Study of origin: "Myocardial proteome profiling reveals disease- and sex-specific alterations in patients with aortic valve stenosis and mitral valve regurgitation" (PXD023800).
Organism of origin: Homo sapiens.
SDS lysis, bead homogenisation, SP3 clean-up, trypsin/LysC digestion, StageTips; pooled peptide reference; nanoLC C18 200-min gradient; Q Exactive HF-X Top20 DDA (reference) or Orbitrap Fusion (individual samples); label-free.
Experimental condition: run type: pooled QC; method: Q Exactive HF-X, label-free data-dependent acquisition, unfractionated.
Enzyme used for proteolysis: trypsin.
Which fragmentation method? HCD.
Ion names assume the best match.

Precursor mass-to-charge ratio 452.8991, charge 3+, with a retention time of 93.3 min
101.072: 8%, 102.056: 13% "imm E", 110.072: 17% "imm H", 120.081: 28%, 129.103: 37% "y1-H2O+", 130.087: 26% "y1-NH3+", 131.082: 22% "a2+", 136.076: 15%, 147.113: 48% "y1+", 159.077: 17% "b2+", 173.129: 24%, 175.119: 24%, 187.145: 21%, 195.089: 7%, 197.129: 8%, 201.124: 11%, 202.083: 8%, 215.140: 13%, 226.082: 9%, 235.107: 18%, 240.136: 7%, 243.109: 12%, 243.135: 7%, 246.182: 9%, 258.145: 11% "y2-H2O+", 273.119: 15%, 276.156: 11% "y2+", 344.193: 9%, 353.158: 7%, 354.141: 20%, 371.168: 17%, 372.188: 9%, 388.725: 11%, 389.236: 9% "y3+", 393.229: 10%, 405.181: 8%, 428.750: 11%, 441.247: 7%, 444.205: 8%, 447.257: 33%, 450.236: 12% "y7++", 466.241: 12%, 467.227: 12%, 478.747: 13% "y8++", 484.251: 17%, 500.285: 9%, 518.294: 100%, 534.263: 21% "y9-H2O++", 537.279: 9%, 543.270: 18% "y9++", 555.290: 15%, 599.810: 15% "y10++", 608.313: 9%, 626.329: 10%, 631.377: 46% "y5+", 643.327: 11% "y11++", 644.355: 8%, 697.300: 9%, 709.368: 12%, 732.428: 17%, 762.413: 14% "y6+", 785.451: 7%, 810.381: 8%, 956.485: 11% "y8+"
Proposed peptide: ASLEGHMEILEK (0.99)
Chemical formula: C58H97N15O20S; Share of listed intensity explained: 36%; Precursor neutral mass: 1355.675 Da